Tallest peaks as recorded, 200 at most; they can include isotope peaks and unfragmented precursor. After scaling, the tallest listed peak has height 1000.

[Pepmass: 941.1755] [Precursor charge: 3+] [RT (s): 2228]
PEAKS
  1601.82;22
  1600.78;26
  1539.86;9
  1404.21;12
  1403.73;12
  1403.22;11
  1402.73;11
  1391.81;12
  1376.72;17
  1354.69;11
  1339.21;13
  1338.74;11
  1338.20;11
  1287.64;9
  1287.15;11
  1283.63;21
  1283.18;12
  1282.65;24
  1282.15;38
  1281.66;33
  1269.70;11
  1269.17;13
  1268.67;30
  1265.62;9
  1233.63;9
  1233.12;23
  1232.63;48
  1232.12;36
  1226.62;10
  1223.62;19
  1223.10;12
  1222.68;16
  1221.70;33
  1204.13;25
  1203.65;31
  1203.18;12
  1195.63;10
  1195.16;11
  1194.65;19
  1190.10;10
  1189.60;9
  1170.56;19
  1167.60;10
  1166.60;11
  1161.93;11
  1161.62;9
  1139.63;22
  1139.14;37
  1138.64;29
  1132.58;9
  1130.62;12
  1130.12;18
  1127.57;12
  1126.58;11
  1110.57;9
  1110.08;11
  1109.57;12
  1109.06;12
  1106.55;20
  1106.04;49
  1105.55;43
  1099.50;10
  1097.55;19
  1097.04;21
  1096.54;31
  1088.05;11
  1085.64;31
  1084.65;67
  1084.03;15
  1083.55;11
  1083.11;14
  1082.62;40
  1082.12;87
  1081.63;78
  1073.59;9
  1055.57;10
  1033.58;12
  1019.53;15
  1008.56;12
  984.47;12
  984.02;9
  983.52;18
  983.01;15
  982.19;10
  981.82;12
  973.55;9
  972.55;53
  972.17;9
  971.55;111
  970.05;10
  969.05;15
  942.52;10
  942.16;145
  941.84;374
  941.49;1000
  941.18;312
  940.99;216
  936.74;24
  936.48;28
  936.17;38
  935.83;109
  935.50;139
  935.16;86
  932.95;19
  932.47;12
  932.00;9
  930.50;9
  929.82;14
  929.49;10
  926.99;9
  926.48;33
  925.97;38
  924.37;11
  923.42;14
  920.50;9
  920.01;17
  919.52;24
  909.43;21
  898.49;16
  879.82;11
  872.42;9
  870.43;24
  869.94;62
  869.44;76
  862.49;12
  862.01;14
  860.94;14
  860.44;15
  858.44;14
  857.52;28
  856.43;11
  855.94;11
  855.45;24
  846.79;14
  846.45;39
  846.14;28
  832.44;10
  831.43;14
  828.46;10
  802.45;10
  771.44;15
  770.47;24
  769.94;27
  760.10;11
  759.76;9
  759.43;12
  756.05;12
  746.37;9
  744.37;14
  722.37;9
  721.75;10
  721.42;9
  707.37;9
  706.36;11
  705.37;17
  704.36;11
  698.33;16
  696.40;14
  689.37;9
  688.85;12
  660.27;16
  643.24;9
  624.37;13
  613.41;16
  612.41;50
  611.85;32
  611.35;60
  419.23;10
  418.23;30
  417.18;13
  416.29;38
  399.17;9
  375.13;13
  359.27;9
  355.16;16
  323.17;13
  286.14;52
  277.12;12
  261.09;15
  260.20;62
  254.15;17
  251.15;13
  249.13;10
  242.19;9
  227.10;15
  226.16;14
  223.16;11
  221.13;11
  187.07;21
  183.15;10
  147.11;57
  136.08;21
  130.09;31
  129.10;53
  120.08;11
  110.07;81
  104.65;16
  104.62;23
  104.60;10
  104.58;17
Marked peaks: imm(H) = 110.07 | imm(F) = 120.08 | y1-H2O = 129.10 | y1-NH3 = 130.09 | y1 = 147.11 | b2 = 187.07 | internal LH-CO = 223.16 | internal PK = 226.16 | y2-H2O = 242.19 | internal LH = 251.15 | internal PVG = 254.15 | y2 = 260.20 | internal ME = 261.09 | b3 = 286.14 | y3 = 359.27 | internal MEN = 375.13 | b4-H2O = 399.17 | y4 = 416.29 | b4 = 417.18 | y12++ = 611.35 | y12++ M+1 = 611.85 | y6 = 612.41 | internal PKVDAI = 624.37 | b6-NH3 = 643.24 | b6 = 660.27 | y14++ = 696.40 | b14++ = 744.37 | y15++ = 769.94 | y8 = 770.47 | y9 = 857.52 | b16-H2O++ = 860.44 | b16-H2O++ M+1 = 860.94 | y17++ = 862.01 | b16++ = 869.44 | b16++ M+1 = 869.94 | y18++ = 919.52 | b17++ = 925.97 | b17++ M+1 = 926.48 | b17++ M+2 = 926.99 | p-H2O+++ = 935.16 | p-H2O+++ M+1 = 935.50 | p-H2O+++ M+2 = 935.83 | p-H2O+++ M+3 = 936.17 | y19++ = 969.05 | y10 = 971.55 | y10 M+1 = 972.55 | b18++ = 983.01 | b18++ M+1 = 983.52 | b18++ M+2 = 984.02 | b9 = 984.47 | y21++ = 1081.63 | y11 = 1084.65 | y11 M+1 = 1085.64 | b21-H2O++ = 1096.54 | b21-H2O++ M+1 = 1097.04 | b21-H2O++ M+2 = 1097.55 | b10 = 1099.50 | b21++ = 1105.55 | y22-NH3++ = 1130.12 | y22-NH3++ M+1 = 1130.62 | y22++ = 1138.64 | y22++ M+1 = 1139.14 | b11 = 1170.56 | y23-NH3++ = 1194.65 | y23-NH3++ M+1 = 1195.16 | y23++ = 1203.18 | y12 = 1221.70 | b24-H2O++ = 1223.10 | b24-NH3++ = 1223.62 | b24++ = 1232.12 | b24++ M+1 = 1232.63 | b24++ M+2 = 1233.12 | b12-H2O = 1265.62 | y24++ = 1268.67 | y24++ M+1 = 1269.17 | b25++ = 1281.66 | b12 = 1283.63 | b26++ = 1338.20 | y14 = 1391.81 | b15 = 1600.78
Match: EGVMENPKVDAIFGLHINSGTPVGVIK
Assignment confidence: high
Mass error: +7.2 ppm | Matched intensity: 40% | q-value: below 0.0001 | Source protein: Amidohydrolase (Celly_2769, F0RB09) | Location: 183-209 | Species: Cellulophaga lytica | Stretches of unproven order: E1-G2, P7-K8, G20-T21, P22-V23

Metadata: The study's record names Cellulophaga lytica and Pseudosulfitobacter pseudonitzschiae. The sample: material: cells from agar colonies; medium: RMAR agar (1.2% agar). The enzyme used for digestion was trypsin. Mass spectrometer: Orbitrap Exploris 480. Fragmentation method: HCD.